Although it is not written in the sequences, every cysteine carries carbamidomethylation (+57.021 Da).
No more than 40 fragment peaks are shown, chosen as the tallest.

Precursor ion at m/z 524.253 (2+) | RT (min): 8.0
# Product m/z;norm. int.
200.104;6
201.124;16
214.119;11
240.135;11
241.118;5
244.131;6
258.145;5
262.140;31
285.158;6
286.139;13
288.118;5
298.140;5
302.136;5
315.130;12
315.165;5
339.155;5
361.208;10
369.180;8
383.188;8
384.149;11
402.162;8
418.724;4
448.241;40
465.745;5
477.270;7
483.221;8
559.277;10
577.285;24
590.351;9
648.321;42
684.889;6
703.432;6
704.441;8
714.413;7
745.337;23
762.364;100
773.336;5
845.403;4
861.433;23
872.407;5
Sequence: DAVNAESVDK
Assignment confidence: 0.99
Not ruled out: none
Modified residues: none
Bond coverage: 7 of 9
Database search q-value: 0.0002
From protein: Inter-alpha-trypsin inhibitor heavy chain H4-like isoform X1 (LOC113522488, A0A6J3CFW0)
Protein positions: 736-745
Observed mass: 1046.491 Da
Order taken from the database: D1-A2, D9-K10
Ions assigned: internal-VN 214.119, y2-H2O 244.131, a3 258.145, y2 262.140, internal-AVN 285.158, b3 286.139, internal-AES 288.118, internal-SVD 302.136, internal-NAE 315.130, y3 361.208, internal-NAES 402.162, y4 448.241, y5-H2O 559.277, y5 577.285, y6 648.321, y7-NH3 745.337, y7 762.364, y8 861.433

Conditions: The sample under study is from Galleria mellonella. Sample details: material: saliva; time: larva; medium: beeswax. The digestion used trypsin. These spectra were measured on Q Exactive HF.